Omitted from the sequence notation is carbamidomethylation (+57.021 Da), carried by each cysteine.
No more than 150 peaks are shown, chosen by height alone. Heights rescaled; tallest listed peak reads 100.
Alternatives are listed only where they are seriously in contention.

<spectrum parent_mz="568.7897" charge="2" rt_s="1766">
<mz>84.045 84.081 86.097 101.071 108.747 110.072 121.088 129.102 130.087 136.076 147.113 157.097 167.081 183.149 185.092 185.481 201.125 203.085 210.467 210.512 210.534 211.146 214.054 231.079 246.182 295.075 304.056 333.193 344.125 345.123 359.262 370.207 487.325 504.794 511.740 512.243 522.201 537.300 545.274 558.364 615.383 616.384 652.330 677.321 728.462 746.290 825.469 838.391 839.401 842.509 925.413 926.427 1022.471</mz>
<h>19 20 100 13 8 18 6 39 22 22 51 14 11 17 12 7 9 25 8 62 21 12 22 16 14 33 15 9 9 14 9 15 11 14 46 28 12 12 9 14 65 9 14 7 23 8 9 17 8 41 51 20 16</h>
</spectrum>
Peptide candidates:
#1 M[Oxidation]M[Oxidation]NLGAQLVK: probable, 90%
Modified residues: oxidation on M1 and oxidation on M2
Elemental formula: C47H85N13O15S2
Precursor error: -7.1 ppm
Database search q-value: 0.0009
Protein's organism: Toxoplasma gondii
Observed mass: 1135.565 Da
Order not fixed by the main ion series: none
Fragment ions: 84.045 is immonium Q-NH3, 84.081 is immonium K-NH3, 86.097 is immonium L/I, 101.071 is immonium Q, 129.102 is y1-H2O, 130.087 is y1-NH3, 147.113 is y1, 231.079 is b2-CH4SO, 246.182 is y2, 295.075 is b2, 345.123 is b3-CH4SO, 359.262 is y3, 370.207 is internal LGAQ, 487.325 is y4, 522.201 is b4, 558.364 is y5, 615.383 is y6, 616.384 is y6 13C, 728.462 is y7, 825.469 is y8-NH3, 842.509 is y8

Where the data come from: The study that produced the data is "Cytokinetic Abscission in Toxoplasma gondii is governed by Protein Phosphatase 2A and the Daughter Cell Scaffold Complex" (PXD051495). The sample was prepared from Toxoplasma gondii. The study characterizes a predicted protein phosphatase 2A complex (PP2A-2) and Daughter Cell Scaffold proteins needed for cytokinetic abscission in Toxoplasma gondii tachyzoites. Co-immunoprecipitation of epitope-tagged PP2A-A2 (myc) and PP2A-C2 (Ty) from conditional knockdown strains, with the parental DiCre strain as control, was analysed by mass spectrometry to find interacting partners, in one biological replicate; the soluble input fraction was also analysed. The protease here was trypsin. The spectra were recorded on Q Exactive HF.